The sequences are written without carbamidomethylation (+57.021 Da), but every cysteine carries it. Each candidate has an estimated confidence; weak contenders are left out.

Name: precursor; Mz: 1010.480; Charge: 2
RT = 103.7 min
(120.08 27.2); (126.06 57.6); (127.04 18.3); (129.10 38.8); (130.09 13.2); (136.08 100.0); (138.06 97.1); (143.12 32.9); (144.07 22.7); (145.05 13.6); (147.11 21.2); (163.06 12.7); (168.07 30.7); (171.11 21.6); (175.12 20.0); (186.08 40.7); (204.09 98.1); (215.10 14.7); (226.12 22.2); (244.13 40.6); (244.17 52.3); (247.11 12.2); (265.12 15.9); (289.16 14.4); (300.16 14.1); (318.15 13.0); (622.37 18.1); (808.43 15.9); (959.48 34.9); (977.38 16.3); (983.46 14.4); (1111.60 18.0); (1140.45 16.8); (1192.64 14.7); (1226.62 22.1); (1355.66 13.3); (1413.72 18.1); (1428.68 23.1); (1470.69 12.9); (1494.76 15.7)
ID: VDYTADEN[Deamidated]GFVADGAHIPK, probability 0.99
Modified residues: deamidation on N8
Elemental formula: C89H130N22O32
Share of listed intensity explained: 33%
Bonds covered: 9 of 18
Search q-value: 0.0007
Ion assignments: 136.08 (Imm-Y), 244.17 (y2), 129.10 (y1-H2O), 120.08 (Imm-F), 1226.62 (y12), 147.11 (y1), 622.37 (y6), 1111.60 (y11), 808.43 (y8), 215.10 (b2), 1355.66 (y13), 130.09 (y1-NH3), 1470.69 (y14)

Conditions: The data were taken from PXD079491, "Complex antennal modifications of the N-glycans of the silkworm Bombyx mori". The sample was taken from Bombyx mori. The sample: extract: HILIC glycopeptide enrichment, trypsin in-solution digest. Peptides were generated by digestion with trypsin. Fragmentation was carried out by HCD, with Q Exactive HF as the instrument.